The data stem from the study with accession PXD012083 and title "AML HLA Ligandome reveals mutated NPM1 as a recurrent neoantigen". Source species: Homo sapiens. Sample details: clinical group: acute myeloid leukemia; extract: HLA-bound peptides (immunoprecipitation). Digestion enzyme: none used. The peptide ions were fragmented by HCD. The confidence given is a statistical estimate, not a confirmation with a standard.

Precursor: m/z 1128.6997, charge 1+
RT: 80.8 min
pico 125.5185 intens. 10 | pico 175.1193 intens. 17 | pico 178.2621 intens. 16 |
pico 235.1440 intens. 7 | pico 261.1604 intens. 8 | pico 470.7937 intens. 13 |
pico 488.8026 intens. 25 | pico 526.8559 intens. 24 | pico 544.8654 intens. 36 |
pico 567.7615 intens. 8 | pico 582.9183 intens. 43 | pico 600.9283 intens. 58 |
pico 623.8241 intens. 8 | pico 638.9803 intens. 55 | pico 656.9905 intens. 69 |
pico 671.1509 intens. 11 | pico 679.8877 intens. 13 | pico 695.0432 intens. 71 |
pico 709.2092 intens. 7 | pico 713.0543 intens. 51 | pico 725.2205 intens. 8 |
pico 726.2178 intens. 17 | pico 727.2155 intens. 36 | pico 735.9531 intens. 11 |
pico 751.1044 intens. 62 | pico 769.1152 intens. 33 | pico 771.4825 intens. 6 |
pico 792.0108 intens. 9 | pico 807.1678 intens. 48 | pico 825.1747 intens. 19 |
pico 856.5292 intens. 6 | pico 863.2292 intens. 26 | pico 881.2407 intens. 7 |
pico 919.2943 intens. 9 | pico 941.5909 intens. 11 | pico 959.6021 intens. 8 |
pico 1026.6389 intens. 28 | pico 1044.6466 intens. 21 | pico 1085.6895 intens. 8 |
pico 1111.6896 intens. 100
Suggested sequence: ITSIVVLVER (prob. 0.60) or anything else (prob. 0.40)
Identified fragments: [(175.1193, "y1"), (1111.6896, "precursor-NH3")]